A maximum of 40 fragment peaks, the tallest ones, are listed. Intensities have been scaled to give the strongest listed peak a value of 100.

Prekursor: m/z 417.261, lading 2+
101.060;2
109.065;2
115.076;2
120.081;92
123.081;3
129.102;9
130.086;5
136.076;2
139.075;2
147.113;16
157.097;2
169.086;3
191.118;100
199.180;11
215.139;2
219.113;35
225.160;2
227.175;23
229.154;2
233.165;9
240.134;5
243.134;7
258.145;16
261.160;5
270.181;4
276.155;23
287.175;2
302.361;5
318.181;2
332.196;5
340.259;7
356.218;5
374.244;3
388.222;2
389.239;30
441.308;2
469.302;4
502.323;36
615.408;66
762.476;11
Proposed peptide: AFLLLEK
Assignment confidence: 99%
Other possibilities: none
Modified residues: none
Molecular formula: C41H68N8O10
Theoretical neutral mass: 832.5058 Da
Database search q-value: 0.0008
Residues whose order the peaks leave open: none
Labelled peaks:
immonium F 120.081
y1-H2O 129.102
y1-NH3 130.086
y1 147.113
a2 191.118
LL-CO internal 199.180
LE-CO internal 215.139
b2 219.113
LL internal 227.175
FL-CO internal 233.165
LE internal 243.134
y2-H2O 258.145
FL internal 261.160
y2 276.155
b3 332.196
LLL internal 340.259
LLE internal 356.218
FLL internal 374.244
y3 389.239
LLLE internal 469.302
y4 502.323
y5 615.408
y6 762.476

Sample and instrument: Source organism: Legionella pneumophila. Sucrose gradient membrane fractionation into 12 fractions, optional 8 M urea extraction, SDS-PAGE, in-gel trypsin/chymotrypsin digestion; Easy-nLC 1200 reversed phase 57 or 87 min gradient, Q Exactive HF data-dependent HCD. The sample was digested using trypsin. Ions fragmented via HCD.